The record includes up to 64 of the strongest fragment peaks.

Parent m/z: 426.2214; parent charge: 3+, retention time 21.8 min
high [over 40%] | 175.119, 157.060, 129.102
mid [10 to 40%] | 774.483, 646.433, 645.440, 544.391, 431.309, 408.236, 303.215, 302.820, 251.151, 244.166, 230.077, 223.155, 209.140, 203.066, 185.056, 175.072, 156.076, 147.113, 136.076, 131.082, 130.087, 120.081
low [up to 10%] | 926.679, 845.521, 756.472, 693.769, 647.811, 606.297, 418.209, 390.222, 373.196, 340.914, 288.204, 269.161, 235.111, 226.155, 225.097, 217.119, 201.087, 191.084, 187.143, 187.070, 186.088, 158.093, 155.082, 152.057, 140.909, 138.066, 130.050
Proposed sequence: SDDNAETLKKR
Chance of being right: 99%
Modified residues: none | Calculated mass: 1275.6419 Da | Precursor error: +0.4 ppm | Matched intensity: 34% | Cleavages seen: 8 of 10
Labelled peaks:
  158.093 y1-NH3
  175.072 a2
  175.119 y1
  185.056 b2-H2O
  203.066 b2
  303.215 y2
  431.309 y3
  544.391 y4
  645.440 y5
  756.472 y6-H2O
  774.483 y6
  845.521 y7

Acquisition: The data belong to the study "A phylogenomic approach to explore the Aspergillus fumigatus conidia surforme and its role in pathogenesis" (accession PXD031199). Sample details: material: conidial surface peptides (trypsin shaving); medium: potato dextrose agar. Digestion: trypsin. Spectra from Q Exactive HF.